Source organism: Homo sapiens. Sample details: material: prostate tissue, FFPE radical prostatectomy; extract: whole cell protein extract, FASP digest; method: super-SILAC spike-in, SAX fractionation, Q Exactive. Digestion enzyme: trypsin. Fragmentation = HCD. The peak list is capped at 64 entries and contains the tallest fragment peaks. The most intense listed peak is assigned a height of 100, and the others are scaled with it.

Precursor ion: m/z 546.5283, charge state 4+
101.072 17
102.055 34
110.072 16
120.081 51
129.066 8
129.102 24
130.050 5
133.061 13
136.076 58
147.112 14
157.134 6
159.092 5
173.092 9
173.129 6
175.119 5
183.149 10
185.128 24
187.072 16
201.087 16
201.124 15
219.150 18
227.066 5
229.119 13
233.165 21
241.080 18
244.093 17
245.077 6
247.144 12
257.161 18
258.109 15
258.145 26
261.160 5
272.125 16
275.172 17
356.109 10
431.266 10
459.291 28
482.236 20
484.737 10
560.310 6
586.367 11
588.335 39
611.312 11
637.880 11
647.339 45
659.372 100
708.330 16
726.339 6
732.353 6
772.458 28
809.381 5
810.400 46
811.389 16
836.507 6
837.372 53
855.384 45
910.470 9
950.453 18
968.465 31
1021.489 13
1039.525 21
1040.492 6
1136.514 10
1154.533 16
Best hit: EDVRPEEIADQELAEALQK
Match probability: 0.99
PTMs: none | Chemical formula: C92H151N25O36 | Calculated monoisotopic mass: 2182.0754 Da | Matched intensity: 59% | Cleavages seen: 11 of 18 | Taxon: Homo sapiens | Order not shown by the fragments: E1-D2, V3-E6, A9-D10, Q11-E12, A16-L17
Peak labels:
m/z 101.07: imm. Q
m/z 102.06: a1
m/z 129.10: y1-18
m/z 147.11: y1
m/z 157.13: internal-IA-28
m/z 173.09: internal-AE-28
m/z 185.13: internal-IA
m/z 187.07: internal-AD
m/z 201.09: internal-AE
m/z 227.07: b2-18
m/z 244.09: internal-DQ
m/z 245.08: b2
m/z 257.16: y2-18
m/z 258.11: internal-QE
m/z 258.15: y2-17
m/z 272.13: internal-AEA
m/z 275.17: y2
m/z 459.29: y4
m/z 482.24: b4-18
m/z 484.74: b8^2
m/z 588.34: y5
m/z 659.37: y6
m/z 708.33: b6-18
m/z 726.34: b6
m/z 772.46: y7
m/z 837.37: b7-18
m/z 855.38: b7
m/z 950.45: b8-18
m/z 968.47: b8
m/z 1021.49: b9-18
m/z 1136.51: b10-18
m/z 1154.53: b10